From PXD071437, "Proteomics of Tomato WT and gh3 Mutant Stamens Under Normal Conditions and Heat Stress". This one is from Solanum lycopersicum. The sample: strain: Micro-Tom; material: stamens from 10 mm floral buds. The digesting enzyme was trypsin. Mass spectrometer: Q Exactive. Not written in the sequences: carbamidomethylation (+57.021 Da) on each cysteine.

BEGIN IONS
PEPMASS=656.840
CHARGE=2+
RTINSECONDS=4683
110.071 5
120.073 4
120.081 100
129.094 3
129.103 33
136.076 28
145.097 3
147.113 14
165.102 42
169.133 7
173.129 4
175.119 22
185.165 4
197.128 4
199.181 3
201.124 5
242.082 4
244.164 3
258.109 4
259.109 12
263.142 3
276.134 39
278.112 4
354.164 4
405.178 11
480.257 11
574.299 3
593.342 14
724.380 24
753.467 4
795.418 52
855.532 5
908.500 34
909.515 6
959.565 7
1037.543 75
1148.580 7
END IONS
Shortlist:
1) FQELAMLYAAR (firm, 99%)
Modifications: none; Chemical formula: C60H93N15O16S; Share of listed intensity explained: 72%; Cleavages seen: 7 of 10; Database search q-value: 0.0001; Measured neutral mass: 1311.665 Da; Order not fixed by the main ion series: F1-Q2, Y8-A10
Fragment assignments: 120.081 (Imm-F) | 1037.543 (y9) | 795.418 (y7) | 276.134 (b2) | 908.500 (y8) | 136.076 (Imm-Y) | 724.380 (y6) | 175.119 (y1) | 593.342 (y5) | 259.109 (b2-NH3) | 405.178 (b3) | 480.257 (y4) | 1148.580 (y10-NH3) | 258.109 (int(QE)) | 574.299 (y10-H2O++)